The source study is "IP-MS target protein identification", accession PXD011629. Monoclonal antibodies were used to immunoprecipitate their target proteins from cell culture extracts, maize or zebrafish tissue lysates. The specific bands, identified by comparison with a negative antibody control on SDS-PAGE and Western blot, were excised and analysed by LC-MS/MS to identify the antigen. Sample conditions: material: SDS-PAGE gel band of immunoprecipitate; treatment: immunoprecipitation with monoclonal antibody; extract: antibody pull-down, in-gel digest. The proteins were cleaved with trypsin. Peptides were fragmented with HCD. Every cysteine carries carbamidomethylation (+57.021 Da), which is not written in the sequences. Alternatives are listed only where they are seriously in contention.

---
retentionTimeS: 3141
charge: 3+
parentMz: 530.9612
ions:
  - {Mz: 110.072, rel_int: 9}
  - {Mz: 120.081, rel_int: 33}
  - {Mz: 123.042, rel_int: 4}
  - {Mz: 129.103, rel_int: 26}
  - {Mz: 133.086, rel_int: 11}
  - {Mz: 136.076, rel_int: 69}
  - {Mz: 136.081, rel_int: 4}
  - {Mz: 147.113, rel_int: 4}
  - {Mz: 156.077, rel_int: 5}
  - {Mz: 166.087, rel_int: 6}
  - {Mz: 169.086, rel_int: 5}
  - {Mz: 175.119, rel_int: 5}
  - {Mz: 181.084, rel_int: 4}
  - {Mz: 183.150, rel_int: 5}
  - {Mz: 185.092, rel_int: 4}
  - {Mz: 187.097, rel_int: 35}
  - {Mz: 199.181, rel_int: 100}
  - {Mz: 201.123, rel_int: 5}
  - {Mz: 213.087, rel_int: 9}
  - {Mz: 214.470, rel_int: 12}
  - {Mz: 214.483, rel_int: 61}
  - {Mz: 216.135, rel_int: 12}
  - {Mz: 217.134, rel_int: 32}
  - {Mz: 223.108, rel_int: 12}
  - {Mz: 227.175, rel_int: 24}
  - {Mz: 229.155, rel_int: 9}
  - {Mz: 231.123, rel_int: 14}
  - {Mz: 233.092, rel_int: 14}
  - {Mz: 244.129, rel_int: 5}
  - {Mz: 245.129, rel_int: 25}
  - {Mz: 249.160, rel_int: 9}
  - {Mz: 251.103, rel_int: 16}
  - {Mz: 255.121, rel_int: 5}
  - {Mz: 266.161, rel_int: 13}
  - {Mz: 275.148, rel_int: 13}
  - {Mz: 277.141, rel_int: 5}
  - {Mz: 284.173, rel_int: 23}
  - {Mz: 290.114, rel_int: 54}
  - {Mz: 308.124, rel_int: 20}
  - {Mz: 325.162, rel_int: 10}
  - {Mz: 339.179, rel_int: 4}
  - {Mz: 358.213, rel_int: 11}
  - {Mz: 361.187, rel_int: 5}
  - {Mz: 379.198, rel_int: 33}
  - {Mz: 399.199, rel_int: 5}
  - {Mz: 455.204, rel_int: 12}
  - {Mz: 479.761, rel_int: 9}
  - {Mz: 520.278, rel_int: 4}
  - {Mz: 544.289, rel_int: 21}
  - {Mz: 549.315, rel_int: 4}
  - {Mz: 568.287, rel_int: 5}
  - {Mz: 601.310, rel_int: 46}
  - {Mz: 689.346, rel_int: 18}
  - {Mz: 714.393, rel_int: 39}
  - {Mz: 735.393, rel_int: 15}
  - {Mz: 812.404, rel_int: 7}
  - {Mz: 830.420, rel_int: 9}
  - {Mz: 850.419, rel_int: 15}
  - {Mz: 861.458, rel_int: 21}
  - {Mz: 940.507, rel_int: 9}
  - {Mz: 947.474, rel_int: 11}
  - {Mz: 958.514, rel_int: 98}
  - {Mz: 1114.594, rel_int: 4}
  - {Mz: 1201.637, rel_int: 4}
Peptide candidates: {"LLYSGVPFLGPYHK": 0.99}
Modifications: none
Chemical formula: C79H115N17O18
Monoisotopic mass: 1589.8606 Da
Error: +0.7 ppm
Explained intensity: 65%
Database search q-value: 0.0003
Protein match: Suppressor of tumorigenicity 14 protein (ST14, Q9Y5Y6)
Organism: Homo sapiens
Measured neutral mass: 1589.862 Da
Residues the ladder does not order: S4-V6, P11-Y12
Assigned peaks: 199.181 = a2 | 958.514 = y8 | 136.076 = Y immonium | 290.114 = int YSG-H2O | 601.310 = y5 | 714.393 = y6 | 120.081 = F immonium | 217.134 = int PF-CO | 129.103 = y1-H2O | 245.129 = int PF | 227.175 = b2 | 284.173 = y2 | 544.289 = y4 | 861.458 = y7 | 308.124 = int YSG | 251.103 = int YS | 233.092 = int YS-H2O | 266.161 = y2-H2O | 455.204 = int GPYH | 223.108 = int YS-CO | 358.213 = int PFL | 110.072 = H immonium | 479.761 = y8²⁺ | 244.129 = int SGV | 147.113 = y1 | 1201.637 = y11
Probable second peptide in the scan: IPDWFLNR (2+), giving 175.119 = y1 | 549.315 = y4 | 735.393 = y5 | 850.419 = y6 | 947.474 = y7